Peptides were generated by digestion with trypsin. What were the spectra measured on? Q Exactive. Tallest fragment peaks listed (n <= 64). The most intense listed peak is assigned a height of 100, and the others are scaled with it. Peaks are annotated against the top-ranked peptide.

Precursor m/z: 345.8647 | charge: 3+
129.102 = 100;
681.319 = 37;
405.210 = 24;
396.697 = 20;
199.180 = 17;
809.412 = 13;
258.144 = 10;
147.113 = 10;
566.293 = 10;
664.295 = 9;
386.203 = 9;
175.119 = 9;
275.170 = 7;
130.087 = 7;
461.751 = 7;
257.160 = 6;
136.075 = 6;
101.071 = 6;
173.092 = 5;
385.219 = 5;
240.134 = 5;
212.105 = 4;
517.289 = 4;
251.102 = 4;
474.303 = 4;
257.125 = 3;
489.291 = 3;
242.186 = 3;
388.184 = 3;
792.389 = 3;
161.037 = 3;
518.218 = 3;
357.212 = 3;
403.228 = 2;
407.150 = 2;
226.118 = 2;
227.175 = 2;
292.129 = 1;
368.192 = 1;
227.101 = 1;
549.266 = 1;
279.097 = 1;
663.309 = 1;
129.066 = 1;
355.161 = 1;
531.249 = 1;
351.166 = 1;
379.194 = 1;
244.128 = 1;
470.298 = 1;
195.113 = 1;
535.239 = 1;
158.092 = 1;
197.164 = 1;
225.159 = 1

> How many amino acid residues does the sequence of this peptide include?
8 residues.

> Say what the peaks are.
147.113: y1 +K
275.170: y2 +Q
403.228: y3 +Q
566.293: y4 +Y
681.319: y5 +D
809.412: y6 +K
405.210: y6 2+
461.751: y7 2+ +I
227.175: b2 +LI
470.298: b4 +KD
129.102: y1-H2O
130.087: y1-NH3
257.160: y2-H2O
258.144: y2-NH3
385.219: y3-H2O
386.203: y3-NH3
549.266: y4-NH3
663.309: y5-H2O
664.295: y5-NH3
792.389: y6-NH3
396.697: y6-NH3 2+
199.180: a2
242.186: int(IK)
244.128: int(KD)
251.102: int(DY-CO)
257.125: int(QQ)
279.097: int(DY)
292.129: int(YQ)
357.212: int(IKD)
101.071: immonium Q
136.075: immonium Y

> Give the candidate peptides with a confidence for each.
1. LIKDYQQK | near certain, 99%